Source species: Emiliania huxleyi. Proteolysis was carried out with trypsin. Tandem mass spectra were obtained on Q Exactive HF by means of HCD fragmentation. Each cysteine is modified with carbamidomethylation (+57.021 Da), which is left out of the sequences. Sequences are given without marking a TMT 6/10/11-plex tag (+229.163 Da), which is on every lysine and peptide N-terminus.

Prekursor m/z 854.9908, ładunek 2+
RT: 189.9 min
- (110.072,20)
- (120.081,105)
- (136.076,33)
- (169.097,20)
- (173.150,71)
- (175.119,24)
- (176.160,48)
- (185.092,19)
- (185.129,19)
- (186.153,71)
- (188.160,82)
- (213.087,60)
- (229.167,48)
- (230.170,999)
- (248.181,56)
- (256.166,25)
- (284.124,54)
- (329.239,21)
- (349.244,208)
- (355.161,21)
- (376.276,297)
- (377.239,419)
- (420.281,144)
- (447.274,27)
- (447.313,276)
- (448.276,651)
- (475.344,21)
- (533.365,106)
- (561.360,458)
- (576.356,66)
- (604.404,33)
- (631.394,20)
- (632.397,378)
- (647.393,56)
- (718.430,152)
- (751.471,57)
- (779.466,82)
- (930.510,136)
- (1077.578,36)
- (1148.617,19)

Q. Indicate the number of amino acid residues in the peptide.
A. Residues: 12.

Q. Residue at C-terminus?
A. Lysine (K)

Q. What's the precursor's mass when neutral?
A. 1707.967 Da, from (m/z − 1.00728) × 2.

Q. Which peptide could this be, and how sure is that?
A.
  FALAFPDAAEAK, probability 99%

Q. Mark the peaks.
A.
mz,ion
376.276,y(1)
447.313,y(2)
576.356,y(3)
647.393,y(4)
718.430,y(5)
930.510,y(7)
1077.578,y(8)
1148.617,y(9)
377.239,b(1)
448.276,b(2)
561.360,b(3)
632.397,b(4)
779.466,b(5)
349.244,a(1)
420.281,a(2)
533.365,a(3)
604.404,a(4)
751.471,a(5)
185.092,internal PD-CO
185.129,internal AL
213.087,internal PD
256.166,internal ALA
284.124,internal PDA
355.161,internal PDAA
120.081,F immonium
230.170,whole tag

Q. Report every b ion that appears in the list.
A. b1, b2, b3, b4 and b5.